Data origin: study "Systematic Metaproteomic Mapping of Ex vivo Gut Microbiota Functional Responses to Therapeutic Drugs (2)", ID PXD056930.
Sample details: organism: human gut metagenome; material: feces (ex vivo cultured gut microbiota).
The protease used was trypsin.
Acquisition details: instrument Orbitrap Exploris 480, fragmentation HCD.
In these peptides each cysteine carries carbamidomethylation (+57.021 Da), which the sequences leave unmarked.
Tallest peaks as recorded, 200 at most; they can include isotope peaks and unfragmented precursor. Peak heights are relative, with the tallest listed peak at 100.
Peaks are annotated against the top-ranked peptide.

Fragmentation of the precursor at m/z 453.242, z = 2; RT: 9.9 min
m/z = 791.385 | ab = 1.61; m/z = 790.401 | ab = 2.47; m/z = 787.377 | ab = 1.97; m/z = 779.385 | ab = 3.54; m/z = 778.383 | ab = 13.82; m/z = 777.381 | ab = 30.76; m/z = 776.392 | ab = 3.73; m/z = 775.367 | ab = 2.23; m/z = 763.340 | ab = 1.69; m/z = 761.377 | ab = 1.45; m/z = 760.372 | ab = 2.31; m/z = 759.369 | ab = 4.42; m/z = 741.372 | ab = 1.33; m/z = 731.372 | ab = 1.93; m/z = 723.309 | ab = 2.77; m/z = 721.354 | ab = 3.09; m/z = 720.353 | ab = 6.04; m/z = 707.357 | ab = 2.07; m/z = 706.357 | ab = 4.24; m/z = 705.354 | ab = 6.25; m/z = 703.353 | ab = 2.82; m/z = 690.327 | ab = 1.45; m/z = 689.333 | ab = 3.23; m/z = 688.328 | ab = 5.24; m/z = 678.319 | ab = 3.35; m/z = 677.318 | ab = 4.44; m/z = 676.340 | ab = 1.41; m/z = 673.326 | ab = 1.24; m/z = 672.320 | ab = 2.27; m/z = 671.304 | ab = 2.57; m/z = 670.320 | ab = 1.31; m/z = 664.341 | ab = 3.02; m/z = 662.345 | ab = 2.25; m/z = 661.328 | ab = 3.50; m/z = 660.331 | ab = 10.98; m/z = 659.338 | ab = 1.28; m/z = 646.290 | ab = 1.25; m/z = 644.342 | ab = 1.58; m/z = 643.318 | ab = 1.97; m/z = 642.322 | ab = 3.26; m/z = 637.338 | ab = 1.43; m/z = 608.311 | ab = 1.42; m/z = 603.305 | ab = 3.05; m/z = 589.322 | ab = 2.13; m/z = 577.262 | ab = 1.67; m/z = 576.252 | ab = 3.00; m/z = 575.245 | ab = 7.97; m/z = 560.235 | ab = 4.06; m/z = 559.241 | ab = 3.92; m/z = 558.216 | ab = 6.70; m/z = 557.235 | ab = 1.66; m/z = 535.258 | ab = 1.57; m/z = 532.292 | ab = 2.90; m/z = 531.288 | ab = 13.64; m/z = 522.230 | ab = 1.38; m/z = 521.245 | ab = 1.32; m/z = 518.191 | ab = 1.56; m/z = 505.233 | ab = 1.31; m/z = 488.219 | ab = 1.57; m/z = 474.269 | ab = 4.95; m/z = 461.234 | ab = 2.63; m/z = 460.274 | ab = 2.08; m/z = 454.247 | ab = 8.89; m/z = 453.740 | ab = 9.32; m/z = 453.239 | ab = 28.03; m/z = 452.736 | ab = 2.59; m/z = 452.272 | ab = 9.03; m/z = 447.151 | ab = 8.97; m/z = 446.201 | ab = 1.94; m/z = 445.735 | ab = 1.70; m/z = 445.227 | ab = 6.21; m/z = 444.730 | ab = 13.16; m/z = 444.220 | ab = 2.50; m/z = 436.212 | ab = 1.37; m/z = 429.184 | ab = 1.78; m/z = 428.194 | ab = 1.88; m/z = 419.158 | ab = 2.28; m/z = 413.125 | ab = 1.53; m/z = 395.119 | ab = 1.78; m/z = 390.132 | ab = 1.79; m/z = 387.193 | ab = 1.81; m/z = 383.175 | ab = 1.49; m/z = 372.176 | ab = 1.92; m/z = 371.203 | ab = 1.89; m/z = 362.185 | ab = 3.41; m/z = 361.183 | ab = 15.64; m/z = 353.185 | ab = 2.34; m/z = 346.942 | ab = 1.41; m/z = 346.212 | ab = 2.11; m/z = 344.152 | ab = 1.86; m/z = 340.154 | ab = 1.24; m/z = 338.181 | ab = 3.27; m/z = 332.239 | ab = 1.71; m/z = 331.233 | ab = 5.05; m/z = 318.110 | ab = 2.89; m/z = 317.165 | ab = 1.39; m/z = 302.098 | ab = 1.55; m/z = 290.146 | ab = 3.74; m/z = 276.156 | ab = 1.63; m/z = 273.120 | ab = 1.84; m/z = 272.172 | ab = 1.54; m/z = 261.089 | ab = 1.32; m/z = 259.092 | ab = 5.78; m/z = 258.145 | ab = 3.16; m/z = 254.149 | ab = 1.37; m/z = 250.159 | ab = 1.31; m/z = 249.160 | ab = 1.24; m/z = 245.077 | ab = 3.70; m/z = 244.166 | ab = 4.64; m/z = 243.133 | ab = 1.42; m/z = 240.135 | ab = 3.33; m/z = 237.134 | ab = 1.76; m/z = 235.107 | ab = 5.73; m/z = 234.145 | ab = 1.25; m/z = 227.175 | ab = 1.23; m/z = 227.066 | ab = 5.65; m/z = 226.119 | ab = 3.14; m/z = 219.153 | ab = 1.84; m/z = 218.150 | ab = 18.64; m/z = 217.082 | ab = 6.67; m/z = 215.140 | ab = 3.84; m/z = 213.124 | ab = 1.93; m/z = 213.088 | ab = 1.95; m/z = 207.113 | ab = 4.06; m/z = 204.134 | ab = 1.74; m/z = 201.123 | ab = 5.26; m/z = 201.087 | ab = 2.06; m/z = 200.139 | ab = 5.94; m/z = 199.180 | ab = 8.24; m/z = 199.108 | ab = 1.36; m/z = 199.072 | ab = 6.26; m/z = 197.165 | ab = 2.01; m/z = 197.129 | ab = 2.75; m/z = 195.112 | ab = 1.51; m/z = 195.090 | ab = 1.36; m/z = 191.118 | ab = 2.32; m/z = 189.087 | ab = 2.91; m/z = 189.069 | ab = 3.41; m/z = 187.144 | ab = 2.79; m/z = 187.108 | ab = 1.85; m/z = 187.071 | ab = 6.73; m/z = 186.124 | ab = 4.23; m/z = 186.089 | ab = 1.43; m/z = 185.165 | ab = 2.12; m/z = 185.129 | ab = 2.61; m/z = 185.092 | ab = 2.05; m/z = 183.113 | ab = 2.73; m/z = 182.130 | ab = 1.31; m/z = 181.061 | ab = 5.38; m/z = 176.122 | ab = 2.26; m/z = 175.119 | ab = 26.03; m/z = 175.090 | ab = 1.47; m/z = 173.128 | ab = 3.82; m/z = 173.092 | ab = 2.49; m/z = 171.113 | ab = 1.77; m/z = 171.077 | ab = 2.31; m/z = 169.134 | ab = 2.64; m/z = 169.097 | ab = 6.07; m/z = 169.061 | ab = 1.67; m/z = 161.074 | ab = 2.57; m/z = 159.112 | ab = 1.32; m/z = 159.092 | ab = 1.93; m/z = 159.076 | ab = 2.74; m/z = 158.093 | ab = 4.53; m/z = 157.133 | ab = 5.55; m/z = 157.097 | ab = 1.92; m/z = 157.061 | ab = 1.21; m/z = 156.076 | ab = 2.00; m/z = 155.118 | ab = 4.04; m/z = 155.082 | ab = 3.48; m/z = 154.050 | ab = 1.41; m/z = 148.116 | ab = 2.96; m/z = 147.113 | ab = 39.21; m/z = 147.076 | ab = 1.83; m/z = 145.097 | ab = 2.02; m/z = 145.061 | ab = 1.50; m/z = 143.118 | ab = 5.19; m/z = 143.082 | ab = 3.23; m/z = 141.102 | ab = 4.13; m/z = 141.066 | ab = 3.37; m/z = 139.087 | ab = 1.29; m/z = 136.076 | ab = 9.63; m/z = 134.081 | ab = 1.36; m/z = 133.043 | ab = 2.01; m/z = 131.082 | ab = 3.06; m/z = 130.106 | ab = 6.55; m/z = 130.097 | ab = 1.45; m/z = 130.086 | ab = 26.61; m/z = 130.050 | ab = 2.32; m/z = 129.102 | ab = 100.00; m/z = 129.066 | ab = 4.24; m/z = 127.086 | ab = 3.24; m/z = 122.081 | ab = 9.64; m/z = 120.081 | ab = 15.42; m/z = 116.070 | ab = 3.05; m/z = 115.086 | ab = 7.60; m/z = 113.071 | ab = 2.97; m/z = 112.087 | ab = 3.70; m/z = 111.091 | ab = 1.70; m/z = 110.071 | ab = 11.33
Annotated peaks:
  147.113 y1 +K
  218.150 y2 +A
  331.233 y3 +I
  460.274 y4 +E
  589.322 y5 +E
  720.353 y6 +M
  777.381 y7 +G
  186.124 b2 +KG
  317.165 b3 +M
  446.201 b4 +E
  575.245 b5 +E
  688.328 b6 +I
  759.369 b7 +A
  129.102 y1-H2O
  130.086 y1-NH3
  200.139 y2-H2O
  201.123 y2-NH3
  169.097 b2-NH3
  428.194 b4-H2O
  429.184 b4-NH3
  557.235 b5-H2O
  558.216 b5-NH3
  670.320 b6-H2O
  671.304 b6-NH3
  741.372 b7-H2O
  731.372 a7
  444.730 precursor-NH3++
  453.239 precursor++
  318.110 int GME
  372.176 int EEI
  390.132 int MEE
  447.151 int GMEE
  148.116 y1 13C
  219.153 y2 13C
  332.239 y3 13C
  445.227 precursor-NH3++ 13C
  453.740 precursor++ 13C
  576.252 b5 13C
  689.333 b6 13C
  721.354 y6 13C
  760.372 b7 13C
  761.377 b7 13C2
  778.383 y7 13C
  779.385 y7 13C2
Potential peptides:
  KGMEEIAK (confidence 99%)
PTMs: none
Theoretical neutral mass: 904.4688 Da
Cleavages seen: 7 of 7
Precursor neutral mass: 904.469 Da